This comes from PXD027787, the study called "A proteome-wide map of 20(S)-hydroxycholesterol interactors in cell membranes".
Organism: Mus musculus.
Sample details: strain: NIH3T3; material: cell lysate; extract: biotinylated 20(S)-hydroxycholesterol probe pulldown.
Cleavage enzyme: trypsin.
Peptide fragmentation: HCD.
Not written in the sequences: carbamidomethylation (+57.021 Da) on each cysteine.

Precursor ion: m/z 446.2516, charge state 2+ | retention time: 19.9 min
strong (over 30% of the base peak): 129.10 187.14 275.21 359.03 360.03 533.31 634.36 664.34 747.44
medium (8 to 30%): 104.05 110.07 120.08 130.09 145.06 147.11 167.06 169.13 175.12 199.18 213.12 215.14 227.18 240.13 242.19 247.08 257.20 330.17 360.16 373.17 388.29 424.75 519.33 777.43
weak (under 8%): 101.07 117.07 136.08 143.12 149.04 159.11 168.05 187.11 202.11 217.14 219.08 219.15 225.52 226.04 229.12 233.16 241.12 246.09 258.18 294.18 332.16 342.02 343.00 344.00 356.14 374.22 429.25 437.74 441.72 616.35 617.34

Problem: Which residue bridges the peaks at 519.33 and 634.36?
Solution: The residue matching the gap of 115.03 is aspartate (D), residue mass 115.03.

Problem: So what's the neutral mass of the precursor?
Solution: 890.489 Da = 2 × (m/z − 1.00728).

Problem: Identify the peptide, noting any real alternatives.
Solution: (+43.01)-TLDMIKK (0.90)

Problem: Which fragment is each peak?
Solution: 147.11: y1 +K | 275.21: y2 +K | 388.29: y3 +I | 519.33: y4 +M | 634.36: y5 +D | 747.44: y6 +L | 374.22: y6(2+) | 145.06: b1 +(+43.01)-T | 373.17: b3 +LD | 129.10: y1-H2O | 130.09: y1-NH3 | 257.20: y2-H2O | 258.18: y2-NH3 | 616.35: y5-H2O | 617.34: y5-NH3 | 240.13: b2-H2O | 117.07: a1 | 437.74: prec-NH3(2+) | 360.16: LDM internal | 104.05: imm(M)